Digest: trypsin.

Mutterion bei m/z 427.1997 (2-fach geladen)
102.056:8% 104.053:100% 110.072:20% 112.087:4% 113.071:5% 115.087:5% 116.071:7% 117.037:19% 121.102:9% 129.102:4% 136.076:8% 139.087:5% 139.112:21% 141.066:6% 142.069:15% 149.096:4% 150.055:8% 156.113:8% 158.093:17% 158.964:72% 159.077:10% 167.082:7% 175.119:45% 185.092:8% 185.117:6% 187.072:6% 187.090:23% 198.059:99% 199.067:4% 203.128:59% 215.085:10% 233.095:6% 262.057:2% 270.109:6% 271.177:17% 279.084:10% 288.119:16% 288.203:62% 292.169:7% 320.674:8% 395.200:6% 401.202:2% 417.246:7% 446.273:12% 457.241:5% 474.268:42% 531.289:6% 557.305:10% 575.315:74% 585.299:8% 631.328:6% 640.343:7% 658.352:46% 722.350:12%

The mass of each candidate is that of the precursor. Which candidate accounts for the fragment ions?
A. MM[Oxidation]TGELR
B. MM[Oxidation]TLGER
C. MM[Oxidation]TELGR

Option A, MM[Oxidation]TGELR.

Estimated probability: 0.98
Annotated peaks: immonium E (102.056), immonium M (104.053), immonium R-17 (112.087), internal-TG-18 (141.066), y1-17 (158.093), internal-TG (159.077), y1 (175.119), internal-GE (187.072), b2-64 (215.085), internal-TGE-18 (270.109), y2-17 (271.177), b2 (279.084), internal-TGE (288.119), y2 (288.203), prec-64^2 (395.200), internal-TGEL (401.202), y3 (417.246), y4-17 (457.241), y4 (474.268), y5-18 (557.305), y5 (575.315), y6-64 (658.352), y6 (722.350)